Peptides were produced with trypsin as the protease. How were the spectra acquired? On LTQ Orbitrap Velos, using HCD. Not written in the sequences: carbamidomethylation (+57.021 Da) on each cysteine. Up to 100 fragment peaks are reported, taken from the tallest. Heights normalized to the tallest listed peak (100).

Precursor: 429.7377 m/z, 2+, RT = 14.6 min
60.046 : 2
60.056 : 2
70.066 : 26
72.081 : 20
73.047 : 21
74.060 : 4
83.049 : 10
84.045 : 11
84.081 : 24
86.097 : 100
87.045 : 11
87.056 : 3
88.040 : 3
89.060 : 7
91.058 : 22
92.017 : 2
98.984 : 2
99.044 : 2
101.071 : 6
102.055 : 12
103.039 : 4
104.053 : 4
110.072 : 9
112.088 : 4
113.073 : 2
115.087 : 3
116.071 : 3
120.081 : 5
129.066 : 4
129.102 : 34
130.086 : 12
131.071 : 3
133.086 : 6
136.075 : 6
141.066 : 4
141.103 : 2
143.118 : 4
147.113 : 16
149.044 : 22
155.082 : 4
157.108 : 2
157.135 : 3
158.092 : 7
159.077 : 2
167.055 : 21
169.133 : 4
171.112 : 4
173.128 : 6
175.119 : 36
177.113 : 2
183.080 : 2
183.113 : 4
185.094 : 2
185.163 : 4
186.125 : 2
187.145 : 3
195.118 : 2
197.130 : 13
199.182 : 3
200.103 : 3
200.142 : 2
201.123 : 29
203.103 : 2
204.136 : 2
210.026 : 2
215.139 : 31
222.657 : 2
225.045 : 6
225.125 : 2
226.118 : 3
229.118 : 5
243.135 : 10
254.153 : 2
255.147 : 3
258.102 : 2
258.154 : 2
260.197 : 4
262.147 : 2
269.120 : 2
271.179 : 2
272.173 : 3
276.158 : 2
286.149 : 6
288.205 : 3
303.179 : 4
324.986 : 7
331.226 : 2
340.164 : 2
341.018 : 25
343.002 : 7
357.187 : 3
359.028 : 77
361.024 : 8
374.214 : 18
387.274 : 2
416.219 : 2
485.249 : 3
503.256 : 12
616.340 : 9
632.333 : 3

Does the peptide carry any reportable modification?
No, nothing to report.

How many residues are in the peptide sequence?
The peptide has 7 residues.

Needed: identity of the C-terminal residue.
Arginine, i.e. R.

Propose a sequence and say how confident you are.
#1 ELLEAQR: 95%

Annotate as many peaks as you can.
y1 +R 175.119 | y2 +Q 303.179 | y3 +A 374.214 | y4 +E 503.256 | y5 +L 616.340 | b2 +EL 243.135 | y1-H2O 157.108 | y1-NH3 158.092 | y2-NH3 286.149 | y3-NH3 357.187 | y4-H2O 485.249 | b2-H2O 225.125 | a1 102.055 | a2 215.139 | E-H2O immonium 84.045 | L/I immonium 86.097 | Q immonium 101.071 | R-NH3 immonium 112.088

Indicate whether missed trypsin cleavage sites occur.
Zero missed sites.

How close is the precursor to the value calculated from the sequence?
The calculated m/z is 429.7376, so the error is +0.2 ppm.